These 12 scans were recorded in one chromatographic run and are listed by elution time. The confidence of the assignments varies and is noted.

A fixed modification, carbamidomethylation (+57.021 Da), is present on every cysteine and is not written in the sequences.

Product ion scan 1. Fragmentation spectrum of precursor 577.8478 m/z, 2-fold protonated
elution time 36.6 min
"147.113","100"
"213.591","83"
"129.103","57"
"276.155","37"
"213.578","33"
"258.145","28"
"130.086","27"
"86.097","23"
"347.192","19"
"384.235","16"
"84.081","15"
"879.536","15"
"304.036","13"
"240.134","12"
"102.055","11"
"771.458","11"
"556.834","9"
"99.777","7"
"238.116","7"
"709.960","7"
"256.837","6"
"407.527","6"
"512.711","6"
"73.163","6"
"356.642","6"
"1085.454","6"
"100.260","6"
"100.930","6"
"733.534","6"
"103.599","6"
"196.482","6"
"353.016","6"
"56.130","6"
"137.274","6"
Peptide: LNRPLTLAEK
Confidence in the match: 0.90
PTMs: none | Elemental formula: C51H91N15O15 | Backbone bonds with an ion: 4 of 9 | From protein: Aconitate hydratase, mitochondrial (CNAG_01137, J9VL89)
Ions assigned:
- y1, 147.113
- y1-H2O, 129.103
- y2, 276.155
- y2-H2O, 258.145
- y1-NH3, 130.086
- imm L/I, 86.097
- y3, 347.192
- b3, 384.235
- imm K-NH3, 84.081
- b8, 879.536
- imm E, 102.055
- y7, 771.458

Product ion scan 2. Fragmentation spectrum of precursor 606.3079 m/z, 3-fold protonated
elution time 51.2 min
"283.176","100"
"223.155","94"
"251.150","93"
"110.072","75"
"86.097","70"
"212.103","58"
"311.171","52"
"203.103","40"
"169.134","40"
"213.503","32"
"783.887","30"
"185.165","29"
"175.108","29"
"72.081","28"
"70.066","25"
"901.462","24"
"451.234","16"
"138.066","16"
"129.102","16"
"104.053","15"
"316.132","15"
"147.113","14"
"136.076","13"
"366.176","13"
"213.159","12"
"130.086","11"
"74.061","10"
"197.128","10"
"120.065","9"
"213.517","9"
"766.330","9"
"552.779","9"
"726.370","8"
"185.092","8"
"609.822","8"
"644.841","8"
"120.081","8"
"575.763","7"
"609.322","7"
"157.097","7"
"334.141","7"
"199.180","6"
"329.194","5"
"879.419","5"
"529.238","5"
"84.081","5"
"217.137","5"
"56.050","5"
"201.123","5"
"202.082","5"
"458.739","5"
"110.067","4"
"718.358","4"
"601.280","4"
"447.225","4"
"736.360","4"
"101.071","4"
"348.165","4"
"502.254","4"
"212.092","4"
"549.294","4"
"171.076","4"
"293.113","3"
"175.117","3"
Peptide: HIDYALTSPYGGGRPGR
Confidence in the match: 0.99
PTMs: none | Elemental formula: C80H121N25O24 | Backbone bonds with an ion: 9 of 16 | From protein: Small subunit ribosomal protein S9 (CNAG_02331, J9VMN2)
Ions assigned:
- a2, 223.155
- b2, 251.150
- imm H, 110.072
- imm L/I, 86.097
- y15++, 783.887
- imm P, 70.066
- imm Y, 136.076
- b3, 366.176
- imm T, 74.061
- y11++, 552.779
- y14++, 726.370
- y12++ iso1, 609.822
- y13++, 644.841
- y12++, 609.322
- y3, 329.194
- b4, 529.238
- y9++, 458.739
- b3-H2O, 348.165
- y10++, 502.254
- y1, 175.117

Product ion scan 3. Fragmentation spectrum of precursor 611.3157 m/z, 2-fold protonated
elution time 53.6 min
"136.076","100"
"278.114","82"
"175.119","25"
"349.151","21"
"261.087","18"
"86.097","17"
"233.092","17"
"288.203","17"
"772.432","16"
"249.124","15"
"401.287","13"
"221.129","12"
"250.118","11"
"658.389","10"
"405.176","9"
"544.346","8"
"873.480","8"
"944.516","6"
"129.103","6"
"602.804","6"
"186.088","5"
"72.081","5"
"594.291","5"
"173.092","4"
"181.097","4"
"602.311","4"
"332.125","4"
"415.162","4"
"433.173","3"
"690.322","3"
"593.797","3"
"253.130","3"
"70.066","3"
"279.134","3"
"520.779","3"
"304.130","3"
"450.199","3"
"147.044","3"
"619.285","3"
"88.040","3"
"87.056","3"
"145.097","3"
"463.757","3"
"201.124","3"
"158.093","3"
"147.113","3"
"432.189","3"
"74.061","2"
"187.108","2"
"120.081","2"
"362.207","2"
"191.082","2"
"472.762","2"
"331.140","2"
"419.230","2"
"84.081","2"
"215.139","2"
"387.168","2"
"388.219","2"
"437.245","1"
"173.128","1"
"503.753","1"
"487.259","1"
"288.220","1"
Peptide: TFIGIAGDHYK
Confidence in the match: 0.99
PTMs: none | Elemental formula: C57H84N14O16 | Backbone bonds with an ion: 6 of 10 | From protein: Hydroxymethylglutaryl-CoA synthase (CNAG_03311, J9VPZ2)
Ions assigned:
- imm Y, 136.076
- imm L/I, 86.097
- b2, 249.124
- a2, 221.129
- y1-H2O, 129.103
- precursor-NH3++, 602.804
- precursor-H2O++, 602.311
- y6, 690.322
- y5, 619.285
- imm D, 88.040
- y1, 147.113
- a1, 74.061
- imm F, 120.081
- b3, 362.207
- b4, 419.230
- imm K-NH3, 84.081
- y9++, 487.259

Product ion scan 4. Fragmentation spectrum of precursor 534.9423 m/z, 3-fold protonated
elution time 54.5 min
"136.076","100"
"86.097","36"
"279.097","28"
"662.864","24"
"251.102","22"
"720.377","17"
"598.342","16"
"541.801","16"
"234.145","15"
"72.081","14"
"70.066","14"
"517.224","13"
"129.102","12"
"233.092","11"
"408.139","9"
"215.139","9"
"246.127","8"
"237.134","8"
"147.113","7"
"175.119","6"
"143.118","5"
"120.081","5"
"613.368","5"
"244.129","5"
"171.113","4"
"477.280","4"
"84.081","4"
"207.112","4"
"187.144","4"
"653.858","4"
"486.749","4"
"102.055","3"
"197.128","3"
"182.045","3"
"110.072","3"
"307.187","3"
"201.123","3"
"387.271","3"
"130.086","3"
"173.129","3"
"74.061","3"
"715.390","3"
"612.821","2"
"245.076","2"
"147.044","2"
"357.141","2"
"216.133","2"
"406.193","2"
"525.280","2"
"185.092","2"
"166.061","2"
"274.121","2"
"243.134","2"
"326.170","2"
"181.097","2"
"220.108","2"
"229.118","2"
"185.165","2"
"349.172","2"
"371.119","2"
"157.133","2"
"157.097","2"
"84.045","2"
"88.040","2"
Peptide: YDEIERPSPEVIR
Confidence in the match: 0.99
PTMs: none | Elemental formula: C70H111N19O24 | Backbone bonds with an ion: 8 of 12 | From protein: NADH-ubiquinone oxidoreductase 78 kDa subunit, mitochondrial (CNAG_03629, J9VFK3)
Ions assigned:
- imm Y, 136.076
- imm L/I, 86.097
- b2, 279.097
- y11++, 662.864
- a2, 251.102
- y12++, 720.377
- y10++, 598.342
- y9++, 541.801
- imm V, 72.081
- imm P, 70.066
- b3, 408.139
- int EI-CO, 215.139
- y1, 175.119
- y5, 613.368
- y8++, 477.280
- y11-H2O++, 653.858
- imm E, 102.055
- y5++, 307.187
- int EV-CO, 201.123
- y3, 387.271
- int DE, 245.076
- int PS, 185.092
- int EI, 243.134
- int PEV, 326.170
- int EV, 229.118
- int PS-CO, 157.097
- imm E-H2O, 84.045
- imm D, 88.040

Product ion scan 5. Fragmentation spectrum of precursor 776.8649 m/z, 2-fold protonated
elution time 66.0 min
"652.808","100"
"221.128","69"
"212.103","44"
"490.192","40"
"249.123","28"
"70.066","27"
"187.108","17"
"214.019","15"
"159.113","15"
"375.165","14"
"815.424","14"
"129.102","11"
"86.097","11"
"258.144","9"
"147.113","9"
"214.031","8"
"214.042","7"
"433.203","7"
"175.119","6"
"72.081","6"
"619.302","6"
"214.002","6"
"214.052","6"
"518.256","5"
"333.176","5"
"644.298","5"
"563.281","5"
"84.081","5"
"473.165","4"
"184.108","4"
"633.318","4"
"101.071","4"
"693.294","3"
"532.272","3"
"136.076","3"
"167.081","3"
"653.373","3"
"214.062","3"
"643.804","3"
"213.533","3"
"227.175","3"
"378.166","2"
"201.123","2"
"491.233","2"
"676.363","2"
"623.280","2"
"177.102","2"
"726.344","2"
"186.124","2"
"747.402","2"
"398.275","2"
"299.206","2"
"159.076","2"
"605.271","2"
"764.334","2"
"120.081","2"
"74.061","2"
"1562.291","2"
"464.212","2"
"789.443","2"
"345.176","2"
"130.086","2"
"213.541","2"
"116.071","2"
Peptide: TFPNYDPVTGQGEK
Confidence in the match: 0.99
PTMs: none | Elemental formula: C69H101N17O24 | Backbone bonds with an ion: 8 of 13 | From protein: Hypoxia up-regulated 1 (CNAG_03899, J9VLF7)
Ions assigned:
- y12++, 652.808
- a2, 221.128
- int PN, 212.103
- int PNYD, 490.192
- b2, 249.123
- imm P, 70.066
- int PNY, 375.165
- y8, 815.424
- y1-H2O, 129.102
- y2-H2O, 258.144
- y1, 147.113
- imm V, 72.081
- y6, 619.302
- y5, 518.256
- y3, 333.176
- y12-NH3++, 644.298
- imm K-NH3, 84.081
- int PN-CO, 184.108
- imm Q, 101.071
- imm Y, 136.076
- y12-H2O++, 643.804
- int VT, 201.123
- b5, 623.280
- y13++, 726.344
- int TG, 159.076
- b5-H2O, 605.271
- imm F, 120.081
- a1, 74.061
- y1-NH3, 130.086
Further peaks fit a co-eluting peptide: SVASSDQELTVEER/2 at m/z 775.37, with y1 175.119, b2 187.108, b4 345.176, y3 433.203, y4 532.272, y5 633.318

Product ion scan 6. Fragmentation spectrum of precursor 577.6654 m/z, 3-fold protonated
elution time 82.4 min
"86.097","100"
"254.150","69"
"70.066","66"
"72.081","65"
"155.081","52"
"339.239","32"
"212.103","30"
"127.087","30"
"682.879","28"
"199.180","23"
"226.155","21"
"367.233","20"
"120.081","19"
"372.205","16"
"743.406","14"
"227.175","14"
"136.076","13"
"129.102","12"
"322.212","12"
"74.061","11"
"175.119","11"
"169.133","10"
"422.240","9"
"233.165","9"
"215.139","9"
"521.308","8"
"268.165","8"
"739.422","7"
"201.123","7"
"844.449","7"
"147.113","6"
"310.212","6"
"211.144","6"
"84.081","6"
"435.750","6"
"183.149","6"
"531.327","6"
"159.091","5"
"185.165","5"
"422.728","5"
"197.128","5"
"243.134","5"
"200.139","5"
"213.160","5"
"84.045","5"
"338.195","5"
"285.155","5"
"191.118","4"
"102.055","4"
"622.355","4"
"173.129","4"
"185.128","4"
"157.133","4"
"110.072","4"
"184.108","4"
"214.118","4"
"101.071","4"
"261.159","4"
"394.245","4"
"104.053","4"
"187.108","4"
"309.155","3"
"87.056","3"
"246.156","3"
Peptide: GPVLPNPLVTPDDIKR
Confidence in the match: 0.90
PTMs: none | Elemental formula: C78H131N21O23 | Backbone bonds with an ion: 7 of 15 | From protein: Uroporphyrinogen decarboxylase (CNAG_06799, J9VHZ0)
Ions assigned:
- imm L/I, 86.097
- b3, 254.150
- imm P, 70.066
- imm V, 72.081
- b2, 155.081
- a4, 339.239
- int PN, 212.103
- a2, 127.087
- y12++, 682.879
- a3, 226.155
- b4, 367.233
- y6++, 372.205
- y6, 743.406
- imm T, 74.061
- y1, 175.119
- int PV-CO, 169.133
- int LPNP, 422.240
- int PVLPN, 521.308
- y13++, 739.422
- int VT, 201.123
- y7, 844.449
- int PVL, 310.212
- int LP, 211.144
- imm K-NH3, 84.081
- int LP-CO, 183.149
- y4, 531.327
- int VL-CO, 185.165
- y7++, 422.728
- int PV, 197.128
- y3-NH3++, 200.139
- int VL, 213.160
- int PNPLVT, 622.355
- int VT-CO, 173.129
- int PN-CO, 184.108
- int PNP, 309.155
- imm N, 87.056

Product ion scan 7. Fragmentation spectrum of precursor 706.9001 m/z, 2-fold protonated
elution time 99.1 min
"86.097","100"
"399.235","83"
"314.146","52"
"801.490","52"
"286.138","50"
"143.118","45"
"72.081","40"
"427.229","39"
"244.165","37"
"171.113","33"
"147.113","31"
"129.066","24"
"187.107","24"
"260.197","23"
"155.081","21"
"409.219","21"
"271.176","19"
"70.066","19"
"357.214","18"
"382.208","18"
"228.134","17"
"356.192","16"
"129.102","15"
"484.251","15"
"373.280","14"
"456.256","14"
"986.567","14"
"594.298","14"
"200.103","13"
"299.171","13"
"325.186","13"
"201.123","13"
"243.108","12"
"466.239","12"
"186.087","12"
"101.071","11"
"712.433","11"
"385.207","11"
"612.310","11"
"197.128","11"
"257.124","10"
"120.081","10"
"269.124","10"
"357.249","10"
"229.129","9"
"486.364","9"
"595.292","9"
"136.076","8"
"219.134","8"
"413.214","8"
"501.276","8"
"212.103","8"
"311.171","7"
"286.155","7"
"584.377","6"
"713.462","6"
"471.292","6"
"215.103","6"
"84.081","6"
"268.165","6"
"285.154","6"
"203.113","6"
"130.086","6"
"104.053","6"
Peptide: GIDVSDIQLNLPK as its M+1 isotope
Confidence in the match: 0.90
PTMs: none | Elemental formula: C62H106N16O21 | Backbone bonds with an ion: 9 of 12
Ions assigned:
- imm L/I, 86.097
- b3, 286.138
- a2, 143.118
- imm V, 72.081
- y2, 244.165
- b2, 171.113
- y1, 147.113
- imm P, 70.066
- a4, 357.214
- int QLN, 356.192
- y1-H2O, 129.102
- int NLP, 325.186
- imm Q, 101.071
- y6, 712.433
- b4, 385.207
- y3, 357.249
- y5, 584.377
- y4, 471.292
- imm K-NH3, 84.081
- y1-NH3, 130.086

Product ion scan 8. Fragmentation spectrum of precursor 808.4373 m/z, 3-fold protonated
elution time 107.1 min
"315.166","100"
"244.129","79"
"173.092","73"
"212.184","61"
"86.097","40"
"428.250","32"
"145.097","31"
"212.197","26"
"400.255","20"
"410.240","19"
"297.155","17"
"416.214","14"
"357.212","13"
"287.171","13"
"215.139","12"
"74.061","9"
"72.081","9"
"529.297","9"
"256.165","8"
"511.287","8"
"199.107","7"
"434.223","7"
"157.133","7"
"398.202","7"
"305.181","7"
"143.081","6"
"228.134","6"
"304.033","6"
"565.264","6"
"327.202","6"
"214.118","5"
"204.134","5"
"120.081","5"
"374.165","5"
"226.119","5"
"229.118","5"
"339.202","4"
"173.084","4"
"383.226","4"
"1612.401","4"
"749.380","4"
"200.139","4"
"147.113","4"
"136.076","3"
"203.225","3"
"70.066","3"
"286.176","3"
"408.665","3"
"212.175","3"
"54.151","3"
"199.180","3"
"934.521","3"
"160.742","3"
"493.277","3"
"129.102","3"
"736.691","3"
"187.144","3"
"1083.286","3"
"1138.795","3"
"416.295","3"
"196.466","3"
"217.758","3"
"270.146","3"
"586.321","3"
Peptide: TAAAITGQSPVLTHNLVALMETGK
Confidence in the match: 0.99
PTMs: none | Elemental formula: C105H179N29O34S | Backbone bonds with an ion: 12 of 23 | From protein: Sulfide:quinone oxidoreductase, mitochondrial (CNAG_01981, J9W230)
Ions assigned:
- b4, 315.166
- b3, 244.129
- b2, 173.092
- imm L/I, 86.097
- b5, 428.250
- a2, 145.097
- a5, 400.255
- b5-H2O, 410.240
- b4-H2O, 297.155
- y4-H2O, 416.214
- int AAIT, 357.212
- y3-H2O, 287.171
- int IT, 215.139
- y1++, 74.061
- imm V, 72.081
- b6, 529.297
- int AAI, 256.165
- b6-H2O, 511.287
- y4, 434.223
- y3, 305.181
- int AA, 143.081
- int NL, 228.134
- y5, 565.264
- int NLV, 327.202
- int AAA, 214.118
- y2, 204.134
- int TGQS, 374.165
- b3-H2O, 226.119
- y7, 749.380
- int NL-CO, 200.139
- y1, 147.113
- imm P, 70.066
- int AIT, 286.176
- y1-H2O, 129.102
- int IT-CO, 187.144
- b7, 586.321

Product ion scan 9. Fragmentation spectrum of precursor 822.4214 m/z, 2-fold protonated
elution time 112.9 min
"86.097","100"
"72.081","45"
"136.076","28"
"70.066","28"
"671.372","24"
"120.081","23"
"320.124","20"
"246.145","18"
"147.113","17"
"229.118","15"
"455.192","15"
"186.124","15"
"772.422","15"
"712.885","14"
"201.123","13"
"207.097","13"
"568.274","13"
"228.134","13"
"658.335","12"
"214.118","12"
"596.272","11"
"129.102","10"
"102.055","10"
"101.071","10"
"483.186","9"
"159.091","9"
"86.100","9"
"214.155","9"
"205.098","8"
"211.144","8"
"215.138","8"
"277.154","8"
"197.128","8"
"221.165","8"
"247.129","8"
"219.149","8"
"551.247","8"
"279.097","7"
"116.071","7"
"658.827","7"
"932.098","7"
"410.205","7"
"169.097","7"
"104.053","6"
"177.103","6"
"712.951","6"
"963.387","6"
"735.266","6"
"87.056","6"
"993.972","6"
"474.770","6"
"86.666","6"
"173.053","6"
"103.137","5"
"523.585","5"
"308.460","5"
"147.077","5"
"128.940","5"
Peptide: GFDYLYLTPANLEK
Confidence in the match: 0.99
PTMs: none | Elemental formula: C78H114N16O23 | Backbone bonds with an ion: 7 of 13 | From protein: Acetyl-CoA carboxylase/biotin carboxylase (CNAG_05759, J9VTZ1)
Ions assigned:
- imm L/I, 86.097
- imm Y, 136.076
- imm P, 70.066
- y6, 671.372
- imm F, 120.081
- b3, 320.124
- y1, 147.113
- a4, 455.192
- y7, 772.422
- a5, 568.274
- b5, 596.272
- y1-H2O, 129.102
- imm E, 102.055
- b4, 483.186
- b2, 205.098
- a2, 177.103
- imm N, 87.056

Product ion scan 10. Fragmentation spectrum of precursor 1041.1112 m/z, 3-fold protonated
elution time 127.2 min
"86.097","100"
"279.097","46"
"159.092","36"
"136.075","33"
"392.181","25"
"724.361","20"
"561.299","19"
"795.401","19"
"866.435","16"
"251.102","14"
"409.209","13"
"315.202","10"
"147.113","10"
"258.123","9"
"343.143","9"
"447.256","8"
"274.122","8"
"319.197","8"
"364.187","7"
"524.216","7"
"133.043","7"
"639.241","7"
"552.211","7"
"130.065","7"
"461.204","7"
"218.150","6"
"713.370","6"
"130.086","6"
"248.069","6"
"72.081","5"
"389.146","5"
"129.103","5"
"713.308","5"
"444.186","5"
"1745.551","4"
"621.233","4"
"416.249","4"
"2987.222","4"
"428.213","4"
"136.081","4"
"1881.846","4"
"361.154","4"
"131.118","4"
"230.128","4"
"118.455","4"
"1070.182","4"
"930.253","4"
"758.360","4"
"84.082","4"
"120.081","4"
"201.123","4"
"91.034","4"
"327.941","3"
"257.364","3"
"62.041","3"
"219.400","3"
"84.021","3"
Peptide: YDICSIEDPFHEDDFDAWAAYNQTAK
Confidence in the match: 0.90
PTMs: only the fixed ones | Elemental formula: C139H189N33O48S | Backbone bonds with an ion: 12 of 25 | From protein: phosphopyruvate hydratase (CNAG_03072, J9VGV0)
Ions assigned:
- imm L/I, 86.097
- b2, 279.097
- imm W, 159.092
- imm Y, 136.075
- b3, 392.181
- y6, 724.361
- y5, 561.299
- y7, 795.401
- y8, 866.435
- a2, 251.102
- y1, 147.113
- int AW, 258.123
- int ICS-H2O, 343.143
- y4, 447.256
- int IC, 274.122
- y3, 319.197
- a3, 364.187
- a4, 524.216
- imm C(cam), 133.043
- b5, 639.241
- b4, 552.211
- y2, 218.150
- y1-NH3, 130.086
- int CS, 248.069
- int DIC, 389.146
- y1-H2O, 129.103
- int DAWA, 444.186
- b5-H2O, 621.233
- int ICS, 361.154
- int AW-CO, 230.128
- imm K-NH3, 84.082
- imm F, 120.081
- y2-NH3, 201.123

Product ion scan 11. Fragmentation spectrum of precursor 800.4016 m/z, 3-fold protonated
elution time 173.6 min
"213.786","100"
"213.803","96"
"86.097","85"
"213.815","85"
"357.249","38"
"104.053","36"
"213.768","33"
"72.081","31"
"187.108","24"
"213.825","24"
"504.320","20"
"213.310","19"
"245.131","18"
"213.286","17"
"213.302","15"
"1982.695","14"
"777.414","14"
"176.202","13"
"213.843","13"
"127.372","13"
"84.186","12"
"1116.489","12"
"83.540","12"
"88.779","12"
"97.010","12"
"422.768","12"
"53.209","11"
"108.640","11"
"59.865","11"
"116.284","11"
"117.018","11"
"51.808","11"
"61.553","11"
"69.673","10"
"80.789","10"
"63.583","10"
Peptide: MLIYQDVLTGDEMLSDAFPIK
Confidence in the match: 0.60
Ions assigned:
- imm L/I, 86.097
- y3, 357.249
- imm M, 104.053
- imm V, 72.081
- y4, 504.320
- b2, 245.131
- y7, 777.414

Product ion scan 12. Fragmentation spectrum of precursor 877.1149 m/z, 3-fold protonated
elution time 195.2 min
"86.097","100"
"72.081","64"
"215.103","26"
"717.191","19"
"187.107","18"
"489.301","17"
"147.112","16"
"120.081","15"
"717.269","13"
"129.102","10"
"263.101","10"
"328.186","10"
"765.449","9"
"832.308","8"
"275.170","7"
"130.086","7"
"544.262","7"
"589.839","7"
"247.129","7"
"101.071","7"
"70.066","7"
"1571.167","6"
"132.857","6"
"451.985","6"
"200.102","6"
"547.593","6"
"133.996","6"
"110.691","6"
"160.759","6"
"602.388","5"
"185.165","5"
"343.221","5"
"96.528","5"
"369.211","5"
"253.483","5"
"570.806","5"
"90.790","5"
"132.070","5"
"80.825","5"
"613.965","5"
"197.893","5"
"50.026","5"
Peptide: DVLDTFATDESASVQATLYLTLQK
Confidence in the match: 0.90
PTMs: none | Elemental formula: C116H185N27O42 | Backbone bonds with an ion: 9 of 23 | From protein: Uricase (CNAG_04307, J9VS03)
Ions assigned:
- imm L/I, 86.097
- imm V, 72.081
- b2, 215.103
- a2, 187.107
- y4, 489.301
- y1, 147.112
- imm F, 120.081
- y1-H2O, 129.102
- b3, 328.186
- y6, 765.449
- y2, 275.170
- y1-NH3, 130.086
- b5, 544.262
- y10++, 589.839
- imm Q, 101.071
- int QA, 200.102
- y5, 602.388

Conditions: The sample comes from Cryptococcus neoformans VNI. The study asks how combined iron and copper exposure changes the cytoplasmic proteome of two clinical isolates of Cryptococcus neoformans var. grubii VNI with high and low pathogenicity. Each isolate was grown in minimal medium with or without 50 µM iron plus 500 µM copper, in four biological replicates, and the conditions were compared by label-free quantitative proteomics. Recorded for this sample: strain: clinical isolate 2807 (VNI); material: cytoplasmic protein extract of yeast cells; medium: minimal medium. Enzymatic digestion was performed using trypsin. Acquisition instrument: Q Exactive HF.